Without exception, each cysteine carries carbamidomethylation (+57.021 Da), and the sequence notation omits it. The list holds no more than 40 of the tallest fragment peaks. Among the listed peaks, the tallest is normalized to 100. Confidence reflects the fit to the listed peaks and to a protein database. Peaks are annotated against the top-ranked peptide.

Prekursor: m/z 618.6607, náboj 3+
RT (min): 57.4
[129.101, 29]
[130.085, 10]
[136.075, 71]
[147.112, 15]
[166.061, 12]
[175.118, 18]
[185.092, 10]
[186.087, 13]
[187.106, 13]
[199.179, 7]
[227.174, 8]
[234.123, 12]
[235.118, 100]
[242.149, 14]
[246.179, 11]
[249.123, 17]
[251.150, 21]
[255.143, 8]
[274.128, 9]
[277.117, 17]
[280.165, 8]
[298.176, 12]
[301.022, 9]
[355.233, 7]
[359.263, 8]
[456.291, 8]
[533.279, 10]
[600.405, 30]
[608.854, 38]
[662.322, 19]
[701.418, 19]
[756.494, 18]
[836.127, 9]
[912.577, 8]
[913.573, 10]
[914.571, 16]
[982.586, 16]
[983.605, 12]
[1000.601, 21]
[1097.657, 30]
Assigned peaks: 147.112 = y1+ +K, 246.179 = y2+ +V, 359.263 = y3+ +I, 600.405 = y6+ +GLA, 756.494 = y8+ +GV, 914.571 = y10+ +GT, 251.150 = b2+ +LH, 533.279 = b5+ +GPQ, 662.322 = b6+ +E, 129.101 = y1-H2O+, 130.085 = y1-NH3+, 242.149 = internal GLA, 355.233 = internal GLAI, 136.075 = Imm-Y
Best hit: LHGPQEYDGTGVGLAIVK [99%]
Molecular formula: C83H132N22O26 | Monoisotopic mass: 1852.9683 Da | Order not shown by the fragments: L1-H2, G3-Q5, Y7-D8, G9-T10, G11-V12, G13-A15

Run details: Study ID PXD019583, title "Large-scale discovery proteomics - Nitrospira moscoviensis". Sampled organism(s): Nitrospira moscoviensis. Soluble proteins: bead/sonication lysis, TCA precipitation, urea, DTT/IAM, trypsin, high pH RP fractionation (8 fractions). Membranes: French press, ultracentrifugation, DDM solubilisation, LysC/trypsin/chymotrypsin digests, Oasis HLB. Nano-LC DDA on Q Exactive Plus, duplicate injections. Experimental condition: run type: fraction series; strain: M-1; genome: NZ_CP011801.1; material: cells; medium: NOB mineral salts medium with nitrite; setting: membrane bioreactor, steady state; extract: soluble protein fraction, high pH reversed-phase fractionated; fraction: high pH fraction 8. The peptides come from proteins digested with trypsin.